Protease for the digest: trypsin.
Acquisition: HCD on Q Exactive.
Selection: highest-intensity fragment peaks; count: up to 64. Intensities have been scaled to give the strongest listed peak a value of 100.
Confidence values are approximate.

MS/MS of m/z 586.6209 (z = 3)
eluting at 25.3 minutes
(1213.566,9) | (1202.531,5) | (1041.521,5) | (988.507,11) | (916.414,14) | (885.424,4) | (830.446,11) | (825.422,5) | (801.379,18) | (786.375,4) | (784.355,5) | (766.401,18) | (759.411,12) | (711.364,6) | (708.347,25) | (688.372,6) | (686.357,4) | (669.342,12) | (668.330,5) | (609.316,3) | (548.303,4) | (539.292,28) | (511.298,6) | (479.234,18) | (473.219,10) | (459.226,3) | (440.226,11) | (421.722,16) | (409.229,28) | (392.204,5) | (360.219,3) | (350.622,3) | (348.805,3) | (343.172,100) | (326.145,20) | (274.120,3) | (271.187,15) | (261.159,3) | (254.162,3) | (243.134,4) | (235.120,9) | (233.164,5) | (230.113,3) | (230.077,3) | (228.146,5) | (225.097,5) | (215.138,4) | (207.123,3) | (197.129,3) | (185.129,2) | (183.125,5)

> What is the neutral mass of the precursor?
1756.841 Da [(m/z − 1.00728) × 3].

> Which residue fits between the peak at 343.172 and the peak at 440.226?
The spacing of 97.054 matches proline (P), whose residue mass is 97.053.

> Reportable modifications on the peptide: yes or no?
No, nothing to report.

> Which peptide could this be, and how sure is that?
RADPVFDDNYRPHR [confident]

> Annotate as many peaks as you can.
343.172 b3, 409.229 y3, 539.292 b5, 708.347 y11++, 326.145 b3-NH3, 479.234 y7++, 801.379 b7, 421.722 y6++, 916.414 b8, 669.342 b6-NH3, 440.226 b4, 235.120 PH internal, 511.298 a5, 711.364 y5-NH3, 392.204 y3-NH3, 825.422 y6-NH3, 1202.531 y9-NH3, 228.146 b2, 784.355 b7-NH3, 548.303 y4-NH3, 686.357 b6, 230.077 DN internal, 207.123 PH-CO internal, 459.226 DPVF internal, 254.162 RP internal, 197.129 PV internal

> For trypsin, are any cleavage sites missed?
Yes, 1: after R1.

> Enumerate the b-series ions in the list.
b2, b3, b4, b5, b6, b7 and b8.

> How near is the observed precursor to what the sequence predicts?
Taking 586.6204 as the calculated m/z, the error equals +0.9 ppm.